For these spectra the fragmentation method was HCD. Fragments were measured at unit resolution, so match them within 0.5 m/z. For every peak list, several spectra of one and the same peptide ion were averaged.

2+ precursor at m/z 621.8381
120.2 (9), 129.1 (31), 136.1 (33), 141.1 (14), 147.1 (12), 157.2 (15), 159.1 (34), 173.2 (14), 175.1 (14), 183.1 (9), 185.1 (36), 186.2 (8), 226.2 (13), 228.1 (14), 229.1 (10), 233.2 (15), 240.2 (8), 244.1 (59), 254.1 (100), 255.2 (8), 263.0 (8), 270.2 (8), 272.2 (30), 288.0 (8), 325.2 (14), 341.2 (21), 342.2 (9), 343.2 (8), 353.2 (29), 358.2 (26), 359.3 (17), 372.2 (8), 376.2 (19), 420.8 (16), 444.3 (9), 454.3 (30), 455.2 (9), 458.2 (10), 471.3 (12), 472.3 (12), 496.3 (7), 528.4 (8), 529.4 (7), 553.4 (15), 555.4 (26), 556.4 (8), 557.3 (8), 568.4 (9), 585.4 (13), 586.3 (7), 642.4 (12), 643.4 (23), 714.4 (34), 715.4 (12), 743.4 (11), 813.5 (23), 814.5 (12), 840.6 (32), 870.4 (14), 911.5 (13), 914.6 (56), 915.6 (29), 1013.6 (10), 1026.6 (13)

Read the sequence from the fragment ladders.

For precursor m/z 621.8381 and charge 2+: neutral mass 1241.662 Da.

y series, read from the C-terminus, starting from water plus a proton (19.018):
y1 147.1: +128.1 = K/Q
y2 244.1: +97.0 = P
y3 358.2: +114.1 = N
y4 471.3: +113.1 = L/I
y5 585.4: +114.1 = N
y6 714.4: +129.0 = E
y7 813.5: +99.1 = V
y8 914.6: +101.1 = T
y9 1013.6: +99.0 = V
From the end of the y ladder to the whole peptide (MH+): 229.1 = a gap that may be D + N, or K/Q + T (this step gives no order)

That gives [gap 229.1]VTVENLNP(K/Q); these steps do not settle the rest. Leu and Ile weigh the same, so both are written L.

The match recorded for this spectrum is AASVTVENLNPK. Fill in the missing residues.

229.1 = AAS (calculated 229.106)
The whole peptide comes to 1241.662 Da, against 1241.662 measured.

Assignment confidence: firm
Peak assignments: 129.1: y1-H2O, 147.1: y1, 226.2: y2-H2O, 244.1: y2, 341.2: y3-NH3, 358.2: y3, 454.3: y4-NH3, 455.2: y4-NH3 iso1, 471.3: y4, 568.4: y5-NH3, 585.4: y5, 714.4: y6, 715.4: y6 iso1, 813.5: y7, 814.5: y7 iso1, 914.6: y8, 915.6: y8 iso1, 1013.6: y9